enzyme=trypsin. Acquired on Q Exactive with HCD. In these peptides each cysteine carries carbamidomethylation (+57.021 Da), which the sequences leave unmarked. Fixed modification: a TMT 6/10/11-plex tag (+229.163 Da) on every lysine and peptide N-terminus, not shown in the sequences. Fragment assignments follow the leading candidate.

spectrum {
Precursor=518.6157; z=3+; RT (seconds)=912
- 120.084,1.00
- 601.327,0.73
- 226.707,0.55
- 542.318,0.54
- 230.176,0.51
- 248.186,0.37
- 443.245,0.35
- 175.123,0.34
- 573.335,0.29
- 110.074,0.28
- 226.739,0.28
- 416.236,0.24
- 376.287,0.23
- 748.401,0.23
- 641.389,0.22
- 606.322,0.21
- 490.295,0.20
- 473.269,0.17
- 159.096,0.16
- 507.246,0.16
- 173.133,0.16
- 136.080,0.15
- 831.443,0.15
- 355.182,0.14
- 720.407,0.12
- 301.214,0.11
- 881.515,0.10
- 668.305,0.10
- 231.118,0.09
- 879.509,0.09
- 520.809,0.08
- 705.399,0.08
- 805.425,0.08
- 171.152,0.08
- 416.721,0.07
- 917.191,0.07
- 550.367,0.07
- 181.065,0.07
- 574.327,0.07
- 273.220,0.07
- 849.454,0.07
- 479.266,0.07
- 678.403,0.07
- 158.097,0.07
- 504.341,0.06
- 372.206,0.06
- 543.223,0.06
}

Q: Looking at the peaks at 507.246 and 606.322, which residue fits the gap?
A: The spacing comes out at 99.076. That corresponds to valine (V), residue mass 99.068.

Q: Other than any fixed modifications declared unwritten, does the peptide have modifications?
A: Yes, the following: oxidation on M11.

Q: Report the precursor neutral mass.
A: The neutral mass is 1552.825 Da, from (m/z − 1.00728) × 3.

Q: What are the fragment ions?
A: 175.123 -> y1, 507.246 -> y4, 606.322 -> y5, 301.214 -> b1, 473.269 -> b3, 601.327 -> b4, 748.401 -> b5, 849.454 -> b6, 158.097 -> y1-NH3, 372.206 -> y3-CH4SO, 443.245 -> y4-CH4SO, 542.318 -> y5-CH4SO, 641.389 -> y6-CH4SO, 831.443 -> b6-H2O, 273.220 -> a1, 573.335 -> a4, 720.407 -> a5, 120.084 -> immonium F, 230.176 -> whole tag

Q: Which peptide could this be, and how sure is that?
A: ADGQFTVVANM(ox)R
Confidence: 99%

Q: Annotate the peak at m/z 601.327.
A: The peak at m/z 601.327 belongs to b4, i.e. the first 4 residues (ADGQ), charge 1+.